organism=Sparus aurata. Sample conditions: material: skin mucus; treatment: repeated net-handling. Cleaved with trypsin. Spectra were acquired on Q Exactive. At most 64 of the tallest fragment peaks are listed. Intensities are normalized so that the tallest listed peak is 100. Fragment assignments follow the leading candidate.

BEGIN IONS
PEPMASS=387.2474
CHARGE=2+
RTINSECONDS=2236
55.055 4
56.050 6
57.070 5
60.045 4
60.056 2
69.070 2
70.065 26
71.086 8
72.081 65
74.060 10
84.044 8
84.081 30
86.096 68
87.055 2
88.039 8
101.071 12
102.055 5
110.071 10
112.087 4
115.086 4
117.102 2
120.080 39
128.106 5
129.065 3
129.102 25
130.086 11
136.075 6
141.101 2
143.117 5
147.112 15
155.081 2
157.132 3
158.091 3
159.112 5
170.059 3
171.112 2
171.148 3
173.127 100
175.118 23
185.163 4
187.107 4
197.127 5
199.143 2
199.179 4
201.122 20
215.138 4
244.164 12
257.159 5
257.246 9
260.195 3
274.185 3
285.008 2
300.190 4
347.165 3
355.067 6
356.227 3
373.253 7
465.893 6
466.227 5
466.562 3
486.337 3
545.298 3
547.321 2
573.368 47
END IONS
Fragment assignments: 175.118 is y1 +R | 274.185 is y2 +V | 373.253 is y3 +V | 486.337 is y4 +I | 573.368 is y5 +S | 201.122 is b2 +TV | 158.091 is y1-NH3 | 257.159 is y2-NH3 | 356.227 is y3-NH3 | 74.060 is a1 | 173.127 is a2 | 159.112 is int(VS-CO) | 171.148 is int(VV-CO) | 187.107 is int(VS) | 199.143 is int(VV) | 300.190 is int(VSI) | 60.045 is immonium S | 72.081 is immonium V | 86.096 is immonium L/I | 112.087 is immonium R-NH3
Peptide call: TVSIVVR
Confidence: 0.99
PTMs: none
Theoretical neutral mass: 772.4807 Da
Mass error: -0.6 ppm
Explained intensity: 54%
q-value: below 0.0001
Protein's organism: Sparus aurata
Observed mass: 772.480 Da
Order not shown by the fragments: T1-V2